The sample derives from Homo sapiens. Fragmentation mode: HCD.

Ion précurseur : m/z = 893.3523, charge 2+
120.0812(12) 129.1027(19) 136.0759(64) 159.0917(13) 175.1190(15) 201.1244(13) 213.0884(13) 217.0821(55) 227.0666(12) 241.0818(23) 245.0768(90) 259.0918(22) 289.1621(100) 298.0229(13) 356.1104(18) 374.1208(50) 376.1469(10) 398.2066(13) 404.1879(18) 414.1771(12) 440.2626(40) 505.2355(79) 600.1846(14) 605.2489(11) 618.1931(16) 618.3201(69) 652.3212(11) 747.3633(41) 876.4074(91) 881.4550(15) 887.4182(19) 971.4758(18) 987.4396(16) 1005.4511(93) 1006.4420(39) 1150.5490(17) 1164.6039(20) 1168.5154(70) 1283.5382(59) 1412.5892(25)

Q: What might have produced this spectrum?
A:
* DEEEDYEEELTDNR (99%)

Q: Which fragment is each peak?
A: 175.12 = y_1 +R; 289.16 = y_2 +N; 404.19 = y_3 +D; 505.24 = y_4 +T; 618.32 = y_5 +L; 747.36 = y_6 +E; 876.41 = y_7 +E; 1005.45 = y_8 +E; 1168.52 = y_9 +Y; 1283.54 = y_10 +D; 1412.59 = y_11 +E; 245.08 = b_2 +DE; 374.12 = b_3 +E; 618.19 = b_5 +ED; 987.44 = y_8-H2O; 227.07 = b_2-H2O; 356.11 = b_3-H2O; 600.18 = b_5-H2O; 217.08 = a_2; 241.08 = EE-H2O internal; 259.09 = EE internal; 136.08 = Imm-Y

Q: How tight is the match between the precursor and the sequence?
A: theoretical_mz=893.3503; error=+2.2 ppm.